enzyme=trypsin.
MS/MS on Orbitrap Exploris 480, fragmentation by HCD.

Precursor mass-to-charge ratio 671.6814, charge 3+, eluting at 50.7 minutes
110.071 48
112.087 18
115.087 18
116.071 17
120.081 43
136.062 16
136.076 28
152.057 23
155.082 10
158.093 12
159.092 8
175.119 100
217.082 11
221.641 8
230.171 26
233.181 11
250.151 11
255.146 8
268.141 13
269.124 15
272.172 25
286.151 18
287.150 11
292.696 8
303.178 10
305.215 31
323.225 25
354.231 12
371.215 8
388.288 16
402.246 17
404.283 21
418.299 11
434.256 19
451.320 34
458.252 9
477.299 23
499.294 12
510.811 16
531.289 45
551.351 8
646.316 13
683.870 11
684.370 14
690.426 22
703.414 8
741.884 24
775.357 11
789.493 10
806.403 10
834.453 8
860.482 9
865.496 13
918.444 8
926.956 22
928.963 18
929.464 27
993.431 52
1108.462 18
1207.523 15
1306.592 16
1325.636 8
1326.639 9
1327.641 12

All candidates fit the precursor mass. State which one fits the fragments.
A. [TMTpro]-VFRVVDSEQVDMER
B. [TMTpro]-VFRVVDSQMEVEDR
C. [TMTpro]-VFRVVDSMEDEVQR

Answer: C

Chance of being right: 99%
Peak assignments: immonium R-NH3 (112.087) | immonium F (120.081) | y1-NH3 (158.093) | y1 (175.119) | y2-NH3 (286.151) | y2 (303.178) | tag ion (305.215) | b3(2+) (354.231) | y3 (402.246) | b1 (404.283) | b6(2+) (510.811) | y4 (531.289) | b2 (551.351) | y5 (646.316) | b9(2+) (684.370) | b3-NH3 (690.426) | b10(2+) (741.884) | y6 (775.357) | b4-NH3 (789.493) | b11(2+) (806.403) | y8 (993.431) | y9 (1108.462) | y10 (1207.523) | y11 (1306.592)